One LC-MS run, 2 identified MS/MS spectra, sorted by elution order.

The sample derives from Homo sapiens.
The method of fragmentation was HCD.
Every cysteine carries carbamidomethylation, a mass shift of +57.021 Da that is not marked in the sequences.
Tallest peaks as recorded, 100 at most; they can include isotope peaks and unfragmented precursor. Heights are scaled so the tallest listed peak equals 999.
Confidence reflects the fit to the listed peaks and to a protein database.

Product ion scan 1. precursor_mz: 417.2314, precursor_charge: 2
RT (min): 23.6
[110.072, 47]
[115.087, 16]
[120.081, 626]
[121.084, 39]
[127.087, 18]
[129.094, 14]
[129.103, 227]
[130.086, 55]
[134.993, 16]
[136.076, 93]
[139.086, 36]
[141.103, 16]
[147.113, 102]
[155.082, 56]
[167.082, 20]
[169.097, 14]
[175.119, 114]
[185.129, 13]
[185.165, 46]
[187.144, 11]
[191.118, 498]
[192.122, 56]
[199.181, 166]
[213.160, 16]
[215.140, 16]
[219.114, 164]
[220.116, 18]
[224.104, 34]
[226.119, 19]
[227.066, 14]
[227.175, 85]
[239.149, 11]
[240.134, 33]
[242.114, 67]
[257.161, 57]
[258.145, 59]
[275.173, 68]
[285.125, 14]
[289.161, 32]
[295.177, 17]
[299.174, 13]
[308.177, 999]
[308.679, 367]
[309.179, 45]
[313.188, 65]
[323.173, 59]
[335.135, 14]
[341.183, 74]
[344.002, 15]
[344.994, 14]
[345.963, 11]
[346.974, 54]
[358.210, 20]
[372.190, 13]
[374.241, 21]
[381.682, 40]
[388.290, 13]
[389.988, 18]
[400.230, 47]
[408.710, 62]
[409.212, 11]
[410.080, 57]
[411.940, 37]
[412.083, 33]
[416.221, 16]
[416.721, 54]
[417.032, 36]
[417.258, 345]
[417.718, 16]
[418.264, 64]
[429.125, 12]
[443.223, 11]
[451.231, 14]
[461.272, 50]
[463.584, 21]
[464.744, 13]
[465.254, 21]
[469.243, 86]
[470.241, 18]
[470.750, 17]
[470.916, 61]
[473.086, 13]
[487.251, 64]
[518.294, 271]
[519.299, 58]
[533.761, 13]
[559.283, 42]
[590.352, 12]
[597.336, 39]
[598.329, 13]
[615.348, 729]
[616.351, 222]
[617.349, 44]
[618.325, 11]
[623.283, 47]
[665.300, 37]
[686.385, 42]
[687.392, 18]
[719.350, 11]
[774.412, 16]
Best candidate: FAPGSVQK
Chance of being right: 99%
Protein's organism: Homo sapiens
Annotation: 147.113 is y1, 275.173 is y2, 374.241 is y3, 461.272 is y4, 518.294 is y5, 615.348 is y6, 308.177 is y6^2, 686.385 is y7, 219.114 is b2, 559.283 is b6, 129.103 is y1-H2O, 130.086 is y1-NH3, 257.161 is y2-H2O, 258.145 is y2-NH3, 597.336 is y6-H2O, 299.174 is y6-H2O^2, 191.118 is a2, 127.087 is PG-CO internal, 141.103 is AP-CO internal, 155.082 is PG internal, 169.097 is AP internal, 224.104 is PGS-H2O internal, 226.119 is APG internal, 242.114 is PGS internal, 341.183 is PGSV internal, 372.190 is GSVQ internal, 469.243 is PGSVQ internal, 120.081 is imm. F, 121.084 is imm. F isotope, 192.122 is a2 isotope, 220.116 is b2 isotope, 308.679 is y6^2 isotope, 309.179 is y6^2 2nd isotope, 519.299 is y5 isotope, 616.351 is y6 isotope, 617.349 is y6 2nd isotope, 687.392 is y7 isotope

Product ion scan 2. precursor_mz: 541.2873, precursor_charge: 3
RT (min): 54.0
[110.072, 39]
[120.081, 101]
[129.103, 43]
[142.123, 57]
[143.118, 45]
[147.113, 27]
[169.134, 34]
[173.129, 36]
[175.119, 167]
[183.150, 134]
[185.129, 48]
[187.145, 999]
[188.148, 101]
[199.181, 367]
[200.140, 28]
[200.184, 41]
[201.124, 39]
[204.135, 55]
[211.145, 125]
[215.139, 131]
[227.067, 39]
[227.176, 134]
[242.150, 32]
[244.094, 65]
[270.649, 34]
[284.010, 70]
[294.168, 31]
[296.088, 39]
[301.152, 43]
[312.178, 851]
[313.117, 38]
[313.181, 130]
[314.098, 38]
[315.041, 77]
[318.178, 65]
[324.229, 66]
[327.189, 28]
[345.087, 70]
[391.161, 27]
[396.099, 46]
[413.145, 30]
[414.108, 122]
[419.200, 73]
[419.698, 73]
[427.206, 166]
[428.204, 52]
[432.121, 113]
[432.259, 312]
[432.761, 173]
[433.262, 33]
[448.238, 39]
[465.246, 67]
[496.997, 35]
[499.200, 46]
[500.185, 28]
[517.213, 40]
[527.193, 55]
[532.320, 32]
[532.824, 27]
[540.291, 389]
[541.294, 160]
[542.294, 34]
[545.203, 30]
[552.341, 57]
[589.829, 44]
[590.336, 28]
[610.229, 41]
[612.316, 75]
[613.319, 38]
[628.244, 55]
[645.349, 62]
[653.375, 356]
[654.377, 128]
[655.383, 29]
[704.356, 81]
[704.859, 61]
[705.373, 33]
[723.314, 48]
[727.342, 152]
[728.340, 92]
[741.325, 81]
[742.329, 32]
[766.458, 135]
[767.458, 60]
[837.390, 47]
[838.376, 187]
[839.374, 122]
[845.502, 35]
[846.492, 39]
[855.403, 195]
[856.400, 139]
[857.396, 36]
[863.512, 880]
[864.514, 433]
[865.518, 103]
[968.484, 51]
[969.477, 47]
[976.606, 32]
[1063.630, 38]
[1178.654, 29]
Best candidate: [Acetyl]-ICQDSLPLLLDHR
Chance of being right: 99%
Protein's organism: Homo sapiens
Annotation: 175.119 is y1, 312.178 is y2, 427.206 is y3, 270.649 is y4^2, 653.375 is y5, 327.189 is y5^2, 766.458 is y6, 863.512 is y7, 432.259 is y7^2, 1063.630 is y9, 532.320 is y9^2, 1178.654 is y10, 589.829 is y10^2, 294.168 is y2-H2O, 845.502 is y7-H2O, 846.492 is y7-NH3, 645.349 is y11-NH3^2, 628.244 is b5-H2O, 741.325 is b6-H2O, 838.376 is b7-H2O, 173.129 is SL-CO internal, 183.150 is LP-CO internal, 199.181 is LL-CO internal, 201.124 is SL internal, 211.145 is LP internal, 227.176 is LL internal, 244.094 is QD internal, 324.229 is LPL internal, 552.341 is PLLLD internal, 110.072 is imm. H, 200.184 is LL-CO internal isotope, 313.181 is y2 isotope, 432.761 is y7^2 isotope, 433.262 is y7^2 2nd isotope, 532.824 is y9^2 isotope, 654.377 is y5 isotope, 655.383 is y5 2nd isotope, 742.329 is b6-H2O isotope, 767.458 is y6 isotope, 839.374 is b7-H2O isotope, 864.514 is y7 isotope, 865.518 is y7 2nd isotope